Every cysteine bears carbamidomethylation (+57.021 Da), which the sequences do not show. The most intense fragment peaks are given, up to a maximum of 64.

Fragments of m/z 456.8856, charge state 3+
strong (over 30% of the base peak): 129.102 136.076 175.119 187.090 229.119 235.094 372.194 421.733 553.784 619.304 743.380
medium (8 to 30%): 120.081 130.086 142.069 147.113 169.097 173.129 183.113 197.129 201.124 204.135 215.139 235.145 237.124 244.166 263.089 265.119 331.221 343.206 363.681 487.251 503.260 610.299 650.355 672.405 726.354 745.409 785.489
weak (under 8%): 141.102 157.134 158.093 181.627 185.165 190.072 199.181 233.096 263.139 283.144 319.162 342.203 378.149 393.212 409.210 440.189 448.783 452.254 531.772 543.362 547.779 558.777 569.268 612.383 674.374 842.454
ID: MMTYVPEGERR
Confidence in the match: 99%
PTMs: none
Formula: C57H93N17O18S2
Mass error: +1.7 ppm
Bond coverage: 7 of 10
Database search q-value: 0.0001
Stretches of unproven order: P6-E9
Explained peaks:
| m/z | ion |
|---|---|
| 136.076 | Y immonium |
| 158.093 | y1-NH3 |
| 175.119 | y1 |
| 197.129 | int VP |
| 233.096 | int MT |
| 235.094 | a2 |
| 235.145 | int YV-CO |
| 237.124 | int TY-CO |
| 263.089 | b2 |
| 263.139 | int YV |
| 265.119 | int TY |
| 331.221 | y2 |
| 363.681 | y6-NH3++ |
| 372.194 | y6++ |
| 421.733 | y7++ |
| 503.260 | y8++ |
| 553.784 | y9++ |
| 569.268 | int PEGER |
| 610.299 | y10-H2O++ |
| 619.304 | y10++ |
| 726.354 | y6-NH3 |
| 743.380 | y6 |
| 842.454 | y7 |

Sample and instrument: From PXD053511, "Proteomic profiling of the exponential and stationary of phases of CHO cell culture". Sampled organism(s): Cricetulus griseus. Sample conditions: strain: CHO-K1GS (non-antibody producing); material: cell pellet; medium: CD FortiCHO with 4 mM L-glutamine; treatment: cycloheximide before harvest; dose: 100 µg/ml for 5 min; time: 96 h (exponential phase). The protein sample was treated with trypsin for digestion. Setup: Orbitrap Eclipse, HCD.